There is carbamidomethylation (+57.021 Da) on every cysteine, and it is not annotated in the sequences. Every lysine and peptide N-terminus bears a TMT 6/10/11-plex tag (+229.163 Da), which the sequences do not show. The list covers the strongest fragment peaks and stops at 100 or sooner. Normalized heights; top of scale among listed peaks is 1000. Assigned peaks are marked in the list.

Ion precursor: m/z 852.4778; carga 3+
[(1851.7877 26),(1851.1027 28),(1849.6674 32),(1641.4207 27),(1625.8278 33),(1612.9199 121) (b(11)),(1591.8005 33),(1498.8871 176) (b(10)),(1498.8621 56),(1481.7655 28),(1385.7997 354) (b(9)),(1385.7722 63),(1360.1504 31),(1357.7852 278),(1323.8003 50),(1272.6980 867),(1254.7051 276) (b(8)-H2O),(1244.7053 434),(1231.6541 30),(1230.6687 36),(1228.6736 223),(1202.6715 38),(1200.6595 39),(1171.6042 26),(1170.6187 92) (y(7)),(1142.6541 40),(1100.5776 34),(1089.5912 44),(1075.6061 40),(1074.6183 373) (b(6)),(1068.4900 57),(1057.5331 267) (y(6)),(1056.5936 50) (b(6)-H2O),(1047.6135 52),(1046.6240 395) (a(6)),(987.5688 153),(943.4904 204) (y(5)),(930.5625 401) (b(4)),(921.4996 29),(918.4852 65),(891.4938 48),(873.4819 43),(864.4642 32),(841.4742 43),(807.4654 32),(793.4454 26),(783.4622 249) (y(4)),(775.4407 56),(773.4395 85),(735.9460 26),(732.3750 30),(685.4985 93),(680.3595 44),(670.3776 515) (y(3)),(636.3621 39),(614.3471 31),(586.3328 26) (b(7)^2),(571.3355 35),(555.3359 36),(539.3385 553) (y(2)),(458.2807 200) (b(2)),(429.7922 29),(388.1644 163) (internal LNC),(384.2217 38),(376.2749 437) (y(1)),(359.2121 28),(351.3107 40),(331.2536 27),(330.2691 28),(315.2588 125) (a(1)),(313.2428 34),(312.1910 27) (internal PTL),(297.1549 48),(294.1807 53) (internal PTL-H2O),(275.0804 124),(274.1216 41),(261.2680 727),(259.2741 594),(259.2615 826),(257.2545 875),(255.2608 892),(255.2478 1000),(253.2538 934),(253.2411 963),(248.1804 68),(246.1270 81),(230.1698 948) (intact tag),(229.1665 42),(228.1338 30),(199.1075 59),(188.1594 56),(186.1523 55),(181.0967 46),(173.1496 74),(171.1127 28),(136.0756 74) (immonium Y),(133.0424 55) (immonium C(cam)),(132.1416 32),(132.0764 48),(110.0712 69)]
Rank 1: IDKDGSPTLLNCLMYK
Estimated probability: 99%
Mods: only the fixed ones; Cleavages seen: 11 of 15; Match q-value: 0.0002; From protein: Dolichyl-diphosphooligosaccharide--protein glycosyltransferase subunit STT3A (MGAL_10B015109, A0A8B6H044); Order not fixed by the main ion series: I1-D2, K3-D4, G5-S6, T8-L9

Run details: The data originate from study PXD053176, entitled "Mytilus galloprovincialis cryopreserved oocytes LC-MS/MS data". Source species: Mytilus galloprovincialis. Experimental condition: material: oocytes; multiplexed conditions: seawater control, DMSO 1.5 M, ethylene glycol 1.5 M, each cryoprotectant with flash freezing or monitored slow freezing; fraction: 7. Digestion enzyme: trypsin. Mass spectrometer used: LTQ Orbitrap Elite.